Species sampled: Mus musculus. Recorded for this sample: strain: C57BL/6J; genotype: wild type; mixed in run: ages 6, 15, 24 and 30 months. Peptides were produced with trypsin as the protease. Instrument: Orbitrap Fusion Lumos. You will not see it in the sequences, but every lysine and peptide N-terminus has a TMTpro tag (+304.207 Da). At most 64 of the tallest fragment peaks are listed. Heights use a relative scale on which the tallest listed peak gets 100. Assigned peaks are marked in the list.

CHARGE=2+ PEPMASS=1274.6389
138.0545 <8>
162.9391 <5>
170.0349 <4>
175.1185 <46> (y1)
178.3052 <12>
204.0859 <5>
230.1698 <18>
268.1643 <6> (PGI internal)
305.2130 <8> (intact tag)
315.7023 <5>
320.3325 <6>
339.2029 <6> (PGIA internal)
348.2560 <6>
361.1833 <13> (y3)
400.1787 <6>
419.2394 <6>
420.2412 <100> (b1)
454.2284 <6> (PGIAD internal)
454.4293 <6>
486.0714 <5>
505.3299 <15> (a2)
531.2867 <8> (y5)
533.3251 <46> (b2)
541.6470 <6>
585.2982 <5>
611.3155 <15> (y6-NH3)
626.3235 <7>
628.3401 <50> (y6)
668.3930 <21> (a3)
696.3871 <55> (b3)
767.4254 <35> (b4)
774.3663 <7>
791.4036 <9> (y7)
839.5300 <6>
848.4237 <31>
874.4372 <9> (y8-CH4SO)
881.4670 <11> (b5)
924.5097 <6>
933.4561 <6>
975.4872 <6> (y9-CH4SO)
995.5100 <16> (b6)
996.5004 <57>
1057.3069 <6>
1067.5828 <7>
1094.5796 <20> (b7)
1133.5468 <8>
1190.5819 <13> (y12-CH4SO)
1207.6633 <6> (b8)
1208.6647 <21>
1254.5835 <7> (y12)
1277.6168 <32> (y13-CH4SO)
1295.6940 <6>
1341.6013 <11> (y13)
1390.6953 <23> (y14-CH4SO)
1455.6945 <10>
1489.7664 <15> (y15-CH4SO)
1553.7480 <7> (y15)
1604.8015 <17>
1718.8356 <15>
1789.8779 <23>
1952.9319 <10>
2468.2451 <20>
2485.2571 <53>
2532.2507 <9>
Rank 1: DLYANNVLSGGTTM(+15.99)YPGIADR, probability 99%
Theoretical neutral mass: 2547.2600 Da
Error: +1.3 ppm
Intensity explained: 59%
Bond coverage: 14 of 20
Stretches of unproven order: G10-M14, G17-I18, A19-D20